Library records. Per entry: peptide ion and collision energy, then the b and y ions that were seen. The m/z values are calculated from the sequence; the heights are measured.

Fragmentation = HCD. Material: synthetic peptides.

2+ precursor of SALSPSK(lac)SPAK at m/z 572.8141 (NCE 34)
147.113 86 y1+
159.076 30 b2+
218.150 25 y2+
272.160 28 b3+
315.203 27 y3+
359.193 23 b4+
393.721 42 y7++
402.235 10 y4+
689.383 15 y6+
786.436 100 y7+
873.468 41 y8+
986.552 18 y9+

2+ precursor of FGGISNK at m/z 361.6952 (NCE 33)
147.113 100 y1+
205.097 11 b2+
261.156 13 y2+
262.119 79 b3+
375.203 54 b4+

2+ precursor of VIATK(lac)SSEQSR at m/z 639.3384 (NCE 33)
175.119 15 y1+
213.160 33 b2+
262.151 4 y2+
284.197 10 b3+
385.245 5 b4+
390.210 6 y3+
447.220 7 y7++
497.744 6 y8++
519.252 6 y4+
606.284 18 y5+
693.316 66 y6+
893.432 32 y7+
994.480 39 y8+
1065.517 100 y9+

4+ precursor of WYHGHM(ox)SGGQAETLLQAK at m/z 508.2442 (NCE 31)
147.113 73 y1+
218.150 46 y2+
230.150 3 y4++
286.692 5 y5++
337.216 23 y6++
346.208 33 y3+
414.666 17 b6++
458.182 15 b7++
459.293 100 y4+
486.693 7 b8++
501.285 13 y9++
515.203 23 b9++
562.256 13 b15+++
572.377 45 y5+
579.233 61 b10++
614.751 18 b11++
673.424 61 y6+
679.273 14 b12++
681.289 3 b5+
802.467 9 y7+
828.325 2 b6+
972.378 1 b8+

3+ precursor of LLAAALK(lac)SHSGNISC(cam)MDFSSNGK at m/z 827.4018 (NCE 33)
147.113 43 y1+
204.134 20 y2+
227.175 100 b2+
298.213 70 b3+
405.209 17 y4+
492.241 47 y5+
639.310 31 y6+
754.337 22 y7+

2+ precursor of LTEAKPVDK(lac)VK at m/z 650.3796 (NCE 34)
147.113 9 y1+
215.139 12 b2+
246.181 4 y2+
344.182 11 b3+
379.226 2 y6++
415.219 12 b4+
443.274 3 y7++
446.297 11 y3+
478.792 2 y8++
527.793 1 b9++
543.314 9 b5+
561.324 7 y4+
593.838 16 y10++
640.366 2 b6+
660.393 3 y5+
739.435 7 b7+
757.445 100 y6+
854.462 3 b8+
885.540 16 y7+
956.578 15 y8+
1054.578 3 b9+
1085.620 12 y9+
1153.646 2 b10+
1186.668 4 y10+

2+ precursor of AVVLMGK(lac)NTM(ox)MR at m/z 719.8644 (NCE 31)
171.113 79 b2+
175.119 39 y1+
270.181 100 b3+
306.159 7 y2+
383.265 23 b4+
434.704 3 y6++
443.247 9 b8++
453.195 5 y3+
463.215 8 y7++
493.771 1 b9++
528.735 6 y8++
554.242 11 y4+
567.288 1 b10++
585.277 4 y9++
668.285 10 y5+
868.402 11 y6+
925.423 52 y7+
1056.464 37 y8+
1133.569 1 b10+
1169.548 11 y9+
1268.616 5 y10+

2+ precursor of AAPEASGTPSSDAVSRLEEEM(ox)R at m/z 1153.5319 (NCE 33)
175.119 100 y1+
322.154 71 y2+
369.177 29 b4+
451.197 44 y3+
685.315 36 b8+
811.378 42 y14++
890.413 35 y16++
969.447 44 y18++
1235.605 34 y10+
1726.824 43 b18+
1855.867 35 b19+
1984.909 51 b20+

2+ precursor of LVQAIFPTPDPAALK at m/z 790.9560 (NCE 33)
147.113 23 y1+
213.160 18 b2+
260.197 9 y2+
331.234 5 y3+
341.218 63 b3+
412.255 65 b4+
499.324 94 y5+
525.340 11 b5+
528.790 4 y10++
711.404 41 y7+
812.451 9 y8+
909.504 100 y9+
1056.572 74 y10+
1169.656 17 y11+
1179.641 7 b11+
1240.694 12 y12+

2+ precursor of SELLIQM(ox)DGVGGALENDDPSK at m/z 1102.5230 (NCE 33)
147.113 25 y1+
217.082 55 b2+
330.166 100 b3+
331.198 48 y3+
443.250 41 b4+
446.225 24 y4+
561.251 15 y5+
675.294 29 y6+
1102.501 37 y11+

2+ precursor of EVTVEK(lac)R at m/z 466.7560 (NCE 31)
175.119 27 y1+
229.118 24 b2+
302.177 6 y4++
330.166 6 b3+
352.701 5 y5++
375.235 32 y2+
402.235 1 y6++
429.234 1 b4+
504.278 100 y3+
603.346 47 y4+
704.394 93 y5+
758.393 1 b6+
803.462 2 y6+